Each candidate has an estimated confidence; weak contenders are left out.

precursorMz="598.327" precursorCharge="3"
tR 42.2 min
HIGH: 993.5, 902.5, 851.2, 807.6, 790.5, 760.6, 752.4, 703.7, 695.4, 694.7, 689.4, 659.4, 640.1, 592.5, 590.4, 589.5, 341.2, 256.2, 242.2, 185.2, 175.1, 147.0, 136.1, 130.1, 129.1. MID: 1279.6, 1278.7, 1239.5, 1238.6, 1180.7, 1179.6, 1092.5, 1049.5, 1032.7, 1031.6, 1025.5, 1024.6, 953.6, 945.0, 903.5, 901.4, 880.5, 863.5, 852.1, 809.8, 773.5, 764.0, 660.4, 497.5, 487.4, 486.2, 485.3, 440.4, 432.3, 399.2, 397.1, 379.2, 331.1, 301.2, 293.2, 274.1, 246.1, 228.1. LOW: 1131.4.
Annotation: [(129.1, "y1-18"), (147.0, "y1 or a2"), (175.1, "b2"), (246.1, "a3"), (256.2, "b3-18"), (274.1, "b3"), (497.5, "y9^2+"), (590.4, "y11^2+"), (592.5, "prec-18^3+"), (640.1, "y12^2+"), (703.7, "y13^2+"), (752.4, "y7"), (760.6, "y14^2+"), (809.8, "y15^2+"), (880.5, "y8"), (993.5, "y9"), (1092.5, "y10"), (1179.6, "y11"), (1180.7, "y11 M+1"), (1278.7, "y12"), (1279.6, "y12 M+1")]
Match: SSVLQVSVLQSTKDSSK
P(correct): 0.99
Next best: none found
PTMs: none; Elemental formula: C75H133N21O29; Bonds covered: 9 of 16; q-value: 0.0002; From protein: 2',5'-phosphodiesterase 12 (PDE12, Q6L8Q7)

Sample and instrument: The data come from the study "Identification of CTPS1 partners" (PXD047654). Sample from Homo sapiens. The sample: strain: HEK293T; material: cells; extract: GFP-Trap immunoprecipitate, on-bead tryptic digest. The peptides result from digestion with trypsin. Spectra from Orbitrap Fusion, fragmentation method HCD. Expect fragment mass errors of up to 0.5 m/z.